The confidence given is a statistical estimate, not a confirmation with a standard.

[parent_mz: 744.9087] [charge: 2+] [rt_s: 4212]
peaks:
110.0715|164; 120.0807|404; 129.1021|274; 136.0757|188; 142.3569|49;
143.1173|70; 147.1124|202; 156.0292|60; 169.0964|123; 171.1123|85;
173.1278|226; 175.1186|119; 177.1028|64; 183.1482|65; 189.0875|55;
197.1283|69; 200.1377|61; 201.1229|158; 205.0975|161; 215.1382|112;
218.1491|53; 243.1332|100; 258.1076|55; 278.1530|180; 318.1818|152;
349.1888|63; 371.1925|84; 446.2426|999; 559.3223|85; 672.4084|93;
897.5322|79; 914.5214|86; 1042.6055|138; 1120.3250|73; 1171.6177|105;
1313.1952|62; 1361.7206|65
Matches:
1. FGLEGAEILIPAMK (99%)
Mods: none
Calculated monoisotopic mass: 1487.8058 Da
Organism: Diaphorina citri
Neutral mass: 1487.803 Da
Residues whose order the peaks leave open: F1-G2, G5-A6, E7-I8
Fragment ions: 120.08 (immonium F) | 129.10 (y1-H2O) | 143.12 (int. GL-CO) | 147.11 (y1) | 169.10 (int. PA) | 171.11 (int. GL) | 177.10 (a2) | 205.10 (b2) | 215.14 (int. LE-CO) | 243.13 (int. LE) | 258.11 (int. EGA) | 278.15 (y2) | 318.18 (b3) | 349.19 (y3) | 371.19 (int. LEGA) | 446.24 (y4) | 559.32 (y5) | 672.41 (y6) | 914.52 (y8) | 1042.61 (y10) | 1171.62 (y11)

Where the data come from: Organism: Diaphorina citri. Enzymatic digestion was performed using trypsin. MS instrument: Q Exactive.